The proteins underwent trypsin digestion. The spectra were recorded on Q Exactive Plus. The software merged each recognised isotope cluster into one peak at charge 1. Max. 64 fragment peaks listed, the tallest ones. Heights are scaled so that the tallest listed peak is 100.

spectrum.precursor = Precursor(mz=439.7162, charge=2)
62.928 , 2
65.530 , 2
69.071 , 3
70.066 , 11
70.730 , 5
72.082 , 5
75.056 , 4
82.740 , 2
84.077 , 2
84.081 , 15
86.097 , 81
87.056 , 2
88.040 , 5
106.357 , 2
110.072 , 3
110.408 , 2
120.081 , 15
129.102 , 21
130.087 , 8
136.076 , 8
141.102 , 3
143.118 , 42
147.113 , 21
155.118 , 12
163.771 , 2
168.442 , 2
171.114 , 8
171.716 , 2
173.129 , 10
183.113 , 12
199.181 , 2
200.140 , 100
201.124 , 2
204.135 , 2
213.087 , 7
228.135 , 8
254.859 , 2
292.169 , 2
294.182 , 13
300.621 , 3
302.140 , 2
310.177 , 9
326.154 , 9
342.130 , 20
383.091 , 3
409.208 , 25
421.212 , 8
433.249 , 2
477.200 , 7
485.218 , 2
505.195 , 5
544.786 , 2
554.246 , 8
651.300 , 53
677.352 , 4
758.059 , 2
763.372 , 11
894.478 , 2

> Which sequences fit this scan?
1. NIPDEYK [0.90]

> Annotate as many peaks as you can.
147.113 y1, 310.177 y2, 554.246 y4, 651.300 y5, 326.154 y5++, 228.135 b2, 129.102 y1-H2O, 130.087 y1-NH3, 421.212 y3-H2O, 87.056 a1, 200.140 a2, 213.087 PD internal, 342.130 PDE internal, 505.195 PDEY internal, 70.066 Imm-P, 84.081 Imm-K-NH3, 86.097 Imm-L/I, 88.040 Imm-D, 136.076 Imm-Y

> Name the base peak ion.
mz=200.140; ion=a2; description=the first 2 residues (NI), charge 1+, minus CO